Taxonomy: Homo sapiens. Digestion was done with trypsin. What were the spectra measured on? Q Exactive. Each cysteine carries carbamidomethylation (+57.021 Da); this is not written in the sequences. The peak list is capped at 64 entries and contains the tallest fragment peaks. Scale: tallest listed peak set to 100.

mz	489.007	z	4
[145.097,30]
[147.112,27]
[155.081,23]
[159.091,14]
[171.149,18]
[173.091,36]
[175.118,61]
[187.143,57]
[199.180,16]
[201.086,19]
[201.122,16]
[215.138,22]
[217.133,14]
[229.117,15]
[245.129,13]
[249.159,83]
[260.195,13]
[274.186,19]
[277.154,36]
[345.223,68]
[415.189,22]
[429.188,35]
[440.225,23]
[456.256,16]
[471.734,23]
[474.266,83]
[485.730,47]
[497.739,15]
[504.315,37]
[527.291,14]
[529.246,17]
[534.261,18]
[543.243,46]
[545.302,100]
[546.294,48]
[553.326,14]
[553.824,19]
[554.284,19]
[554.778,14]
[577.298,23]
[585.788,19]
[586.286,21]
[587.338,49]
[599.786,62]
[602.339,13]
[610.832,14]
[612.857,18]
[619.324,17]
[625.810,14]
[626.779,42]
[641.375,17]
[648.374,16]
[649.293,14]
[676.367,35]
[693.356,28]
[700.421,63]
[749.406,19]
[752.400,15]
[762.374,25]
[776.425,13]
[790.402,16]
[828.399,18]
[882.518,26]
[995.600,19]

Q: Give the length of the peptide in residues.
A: 17 residues in total.

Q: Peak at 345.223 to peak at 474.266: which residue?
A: The separation is 129.043, consistent with glutamate (E) at residue mass 129.043.

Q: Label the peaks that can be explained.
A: 175.118 (y1); 274.186 (y2); 345.223 (y3); 474.266 (y4); 545.302 (y5); 229.117 (b2); 828.399 (b7); 543.243 (b9^2); 599.786 (b10^2); 456.256 (y4-H2O); 527.291 (y5-H2O); 201.122 (a2)

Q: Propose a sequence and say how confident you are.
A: LDPHLDHPCLPLAEAVR
Certainty: 0.99
Close rivals: none
Likely interfering peptide: ATATQLLQHPFIK, charge 3, m/z 489.95; its peaks: 147.112 (y1); 173.091 (b2); 260.195 (y2); 504.315 (y4); 641.375 (y5); 882.518 (y7); 995.600 (y8)